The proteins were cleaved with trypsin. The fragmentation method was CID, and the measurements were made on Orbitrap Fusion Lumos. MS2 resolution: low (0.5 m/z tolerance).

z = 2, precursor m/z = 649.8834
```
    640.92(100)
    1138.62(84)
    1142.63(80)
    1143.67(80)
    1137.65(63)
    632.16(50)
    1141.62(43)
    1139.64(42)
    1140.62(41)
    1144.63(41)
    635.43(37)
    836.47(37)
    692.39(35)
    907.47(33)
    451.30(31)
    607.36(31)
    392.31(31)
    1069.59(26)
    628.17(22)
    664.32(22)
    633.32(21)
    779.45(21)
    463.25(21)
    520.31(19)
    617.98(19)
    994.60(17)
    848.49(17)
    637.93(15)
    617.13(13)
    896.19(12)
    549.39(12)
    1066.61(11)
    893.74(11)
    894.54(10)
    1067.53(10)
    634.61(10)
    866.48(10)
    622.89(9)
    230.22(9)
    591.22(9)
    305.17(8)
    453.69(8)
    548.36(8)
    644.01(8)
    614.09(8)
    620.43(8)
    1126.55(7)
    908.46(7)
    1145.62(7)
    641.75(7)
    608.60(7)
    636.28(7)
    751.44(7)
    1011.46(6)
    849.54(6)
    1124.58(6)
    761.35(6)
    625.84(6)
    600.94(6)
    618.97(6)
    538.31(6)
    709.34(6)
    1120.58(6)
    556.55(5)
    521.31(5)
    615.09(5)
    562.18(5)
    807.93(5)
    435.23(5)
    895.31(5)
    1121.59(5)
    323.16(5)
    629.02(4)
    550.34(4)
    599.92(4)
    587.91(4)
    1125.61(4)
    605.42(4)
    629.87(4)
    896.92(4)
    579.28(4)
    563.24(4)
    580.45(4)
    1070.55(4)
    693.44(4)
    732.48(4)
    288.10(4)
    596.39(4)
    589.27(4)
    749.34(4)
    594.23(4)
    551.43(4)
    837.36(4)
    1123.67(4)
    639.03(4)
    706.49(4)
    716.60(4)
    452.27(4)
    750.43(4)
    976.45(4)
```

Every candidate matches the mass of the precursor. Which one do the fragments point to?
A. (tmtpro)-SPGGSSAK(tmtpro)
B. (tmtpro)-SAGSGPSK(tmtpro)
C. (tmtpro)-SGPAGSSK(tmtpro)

B ((tmtpro)-SAGSGPSK(tmtpro)).

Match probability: 99%
Fragment assignments:
mz,ion
392.31,b_1
435.23,a_2
451.30,y_1
452.27,y_1+i
463.25,b_2
520.31,b_3
538.31,y_2
589.27,b_4-18
607.36,b_4
635.43,y_3
636.28,y_3+i
640.92,precursor-18^2
664.32,b_5
692.39,y_4
693.44,y_4+i
779.45,y_5
836.47,y_6
837.36,y_6+i
848.49,b_7
849.54,b_7+i
907.47,y_7
908.46,y_7+i